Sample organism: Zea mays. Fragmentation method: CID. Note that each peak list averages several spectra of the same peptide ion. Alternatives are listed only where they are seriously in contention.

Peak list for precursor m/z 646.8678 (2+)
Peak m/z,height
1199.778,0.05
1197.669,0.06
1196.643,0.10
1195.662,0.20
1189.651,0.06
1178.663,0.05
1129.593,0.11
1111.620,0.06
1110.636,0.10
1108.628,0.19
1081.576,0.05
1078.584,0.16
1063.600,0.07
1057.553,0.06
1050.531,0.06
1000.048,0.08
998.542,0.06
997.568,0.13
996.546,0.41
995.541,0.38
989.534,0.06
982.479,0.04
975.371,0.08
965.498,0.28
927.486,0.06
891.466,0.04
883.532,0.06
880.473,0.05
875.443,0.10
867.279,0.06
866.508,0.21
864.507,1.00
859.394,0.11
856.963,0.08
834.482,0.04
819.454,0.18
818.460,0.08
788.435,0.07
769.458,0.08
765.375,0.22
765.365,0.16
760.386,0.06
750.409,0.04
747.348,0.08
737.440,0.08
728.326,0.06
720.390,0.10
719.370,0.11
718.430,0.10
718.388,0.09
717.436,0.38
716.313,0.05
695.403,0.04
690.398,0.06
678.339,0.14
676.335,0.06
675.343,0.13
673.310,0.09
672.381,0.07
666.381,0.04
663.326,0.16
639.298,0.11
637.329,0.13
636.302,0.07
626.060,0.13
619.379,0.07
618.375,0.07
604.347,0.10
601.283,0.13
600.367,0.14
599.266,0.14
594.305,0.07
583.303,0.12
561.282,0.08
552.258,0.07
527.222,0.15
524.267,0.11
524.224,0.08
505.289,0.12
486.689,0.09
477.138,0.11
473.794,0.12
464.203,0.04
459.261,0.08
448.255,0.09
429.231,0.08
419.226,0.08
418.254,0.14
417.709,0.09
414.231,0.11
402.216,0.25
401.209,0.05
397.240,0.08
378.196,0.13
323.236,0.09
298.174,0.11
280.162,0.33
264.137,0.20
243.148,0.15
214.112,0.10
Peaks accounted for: 418.25 y4; 505.29 y5 +S; 618.38 y6 +L; 717.44 y7 +V; 864.51 y8 +F; 995.54 y9 +M; 1108.63 y10 +I; 1195.66 y11 +S; 298.17 b3 +PSI; 675.34 b6 +MFV; 788.44 b7 +L; 875.44 b8 +S; 600.37 y6-H2O; 1178.66 y11-NH3; 280.16 b3-H2O; 1057.55 b10-H2O; 676.34 b6 M+1; 718.43 y7 M+1; 996.55 y9 M+1
First choice: PSIMFVLSSLAK
Conf.: secure
Other candidates: none close
Cleavages seen: 8 of 11
Stretches of unproven order: S9-K12